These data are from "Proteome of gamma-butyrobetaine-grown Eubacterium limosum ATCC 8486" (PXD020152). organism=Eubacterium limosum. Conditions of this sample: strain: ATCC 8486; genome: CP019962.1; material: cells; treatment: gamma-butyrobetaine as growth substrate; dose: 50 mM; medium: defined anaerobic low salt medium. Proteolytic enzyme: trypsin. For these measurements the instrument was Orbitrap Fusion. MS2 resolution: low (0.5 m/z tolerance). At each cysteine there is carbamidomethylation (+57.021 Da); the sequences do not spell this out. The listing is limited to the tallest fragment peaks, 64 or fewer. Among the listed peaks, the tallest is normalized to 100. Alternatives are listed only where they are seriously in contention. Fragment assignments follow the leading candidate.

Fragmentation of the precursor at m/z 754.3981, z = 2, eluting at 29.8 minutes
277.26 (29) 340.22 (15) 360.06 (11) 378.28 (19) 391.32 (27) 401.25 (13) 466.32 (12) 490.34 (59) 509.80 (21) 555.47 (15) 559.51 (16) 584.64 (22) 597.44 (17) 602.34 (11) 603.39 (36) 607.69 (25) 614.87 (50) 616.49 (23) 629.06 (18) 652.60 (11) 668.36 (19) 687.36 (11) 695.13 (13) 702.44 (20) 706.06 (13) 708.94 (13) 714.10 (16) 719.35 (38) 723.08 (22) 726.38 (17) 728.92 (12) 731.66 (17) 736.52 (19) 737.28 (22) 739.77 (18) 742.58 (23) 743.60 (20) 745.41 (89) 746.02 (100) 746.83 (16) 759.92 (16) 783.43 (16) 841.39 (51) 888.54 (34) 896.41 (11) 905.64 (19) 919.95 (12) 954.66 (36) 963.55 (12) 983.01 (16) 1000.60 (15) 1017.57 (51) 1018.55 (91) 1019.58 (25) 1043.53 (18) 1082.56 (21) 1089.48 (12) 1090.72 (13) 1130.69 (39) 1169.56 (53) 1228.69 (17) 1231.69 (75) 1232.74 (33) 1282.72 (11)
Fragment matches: 391.32 y3, 490.34 y4, 603.39 y5, 702.44 y6, 888.54 y8, 1017.57 y9, 1130.69 y10, 1231.69 y11, 616.49 y11++, 277.26 b2, 378.28 b3, 905.64 b8, 1018.55 b9, 602.34 b5-H2O, 1000.60 b9-H2O, 1228.69 b11-H2O, 745.41 precursor-H2O++, 1019.58 b9 isotope, 1232.74 y11 isotope
Proposed peptide: IYTIEEGVIVEDK
Estimated confidence: 99%
PTMs: none
Molecular formula: C68H110N14O24
Cleavages seen: 8 of 12
Neutral mass: 1506.782 Da